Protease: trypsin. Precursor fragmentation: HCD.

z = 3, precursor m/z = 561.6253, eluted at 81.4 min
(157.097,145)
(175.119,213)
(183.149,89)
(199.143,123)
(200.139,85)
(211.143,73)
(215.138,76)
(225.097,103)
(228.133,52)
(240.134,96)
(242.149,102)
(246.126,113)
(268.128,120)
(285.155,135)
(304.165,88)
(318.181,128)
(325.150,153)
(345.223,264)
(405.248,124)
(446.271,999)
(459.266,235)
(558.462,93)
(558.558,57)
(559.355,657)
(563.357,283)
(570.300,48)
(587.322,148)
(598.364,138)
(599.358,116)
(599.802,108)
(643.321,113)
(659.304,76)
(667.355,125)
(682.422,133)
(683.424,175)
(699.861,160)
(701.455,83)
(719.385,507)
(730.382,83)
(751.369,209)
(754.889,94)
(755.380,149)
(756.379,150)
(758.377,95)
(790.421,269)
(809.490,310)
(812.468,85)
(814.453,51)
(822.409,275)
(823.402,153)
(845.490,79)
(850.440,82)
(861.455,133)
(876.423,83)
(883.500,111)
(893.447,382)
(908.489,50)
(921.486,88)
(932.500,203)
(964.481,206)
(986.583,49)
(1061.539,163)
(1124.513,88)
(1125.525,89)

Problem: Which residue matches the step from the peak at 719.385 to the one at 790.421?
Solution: The interval measures 71.036 and matches alanine (A), residue mass 71.037.

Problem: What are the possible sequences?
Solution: (+43.01)-LQISHEAAAC(+57.02)ITGLR (confident)

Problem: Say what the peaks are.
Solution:
y1	175.12
y3	345.22
y4	446.27
y5	559.36
y6	719.39
y7	790.42
y8	861.46
y9	932.50
y10	1061.54
y11++	599.80
y12++	643.32
y13++	699.86
b1	157.10
b2	285.16
b6	751.37
b7	822.41
b8	893.45
b9	964.48
b10	1124.51
y14-NH3++	755.38
b2-NH3	268.13
b8-NH3	876.42
internal IT	215.14
internal SH	225.10
internal QI	242.15
b10 M+1	1125.53

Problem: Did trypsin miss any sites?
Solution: Count: 0.

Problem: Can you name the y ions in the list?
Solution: y1, y3, y4, y5, y6, y7, y8, y9, y10, y11, y12 and y13.